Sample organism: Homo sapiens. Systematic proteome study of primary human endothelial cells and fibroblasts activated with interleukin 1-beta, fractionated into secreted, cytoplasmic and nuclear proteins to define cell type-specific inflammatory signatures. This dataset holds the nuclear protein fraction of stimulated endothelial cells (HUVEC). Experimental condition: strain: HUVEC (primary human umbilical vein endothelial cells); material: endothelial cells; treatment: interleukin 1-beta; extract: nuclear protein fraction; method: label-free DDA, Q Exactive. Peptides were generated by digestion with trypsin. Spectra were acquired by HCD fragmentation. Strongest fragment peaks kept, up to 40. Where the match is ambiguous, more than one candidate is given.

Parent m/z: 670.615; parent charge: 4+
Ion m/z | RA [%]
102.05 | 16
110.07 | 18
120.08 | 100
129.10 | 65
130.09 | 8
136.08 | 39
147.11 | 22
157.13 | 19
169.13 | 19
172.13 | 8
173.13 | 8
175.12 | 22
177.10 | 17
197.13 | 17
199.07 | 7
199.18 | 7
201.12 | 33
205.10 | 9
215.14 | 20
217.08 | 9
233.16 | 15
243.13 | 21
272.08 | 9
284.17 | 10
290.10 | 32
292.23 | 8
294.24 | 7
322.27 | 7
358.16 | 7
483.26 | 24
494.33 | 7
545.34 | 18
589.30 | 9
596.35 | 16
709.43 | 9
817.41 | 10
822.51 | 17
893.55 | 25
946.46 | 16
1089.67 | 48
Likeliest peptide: NKQAFLDELESSDLPVALLLAQHK - 90%
Formula: C120H195N31O38
Explained intensity: 77%
Bonds covered: 11 of 23
Species: Homo sapiens
Residues the ladder does not order: N1-F5, L6-D7, L9-L14, P15-V16, A21-Q22
Peak identities:
102.05 Imm-E
110.07 Imm-H
120.08 Imm-F
129.10 y1-H2O
130.09 y1-NH3
147.11 y1
169.13 internal-PV-CO
177.10 b3-H2O²⁺
197.13 internal-PV
199.07 internal-ES-H2O
215.14 internal-EL-CO
217.08 internal-ES
243.13 internal-EL
272.08 internal-SSD-H2O
284.17 y2
290.10 internal-SSD
358.16 internal-LDE
483.26 y4
494.33 internal-PVALL
545.34 y10²⁺
589.30 b5
596.35 y5
709.43 y6
817.41 b7
822.51 y7
893.55 y8
946.46 b8
1089.67 y10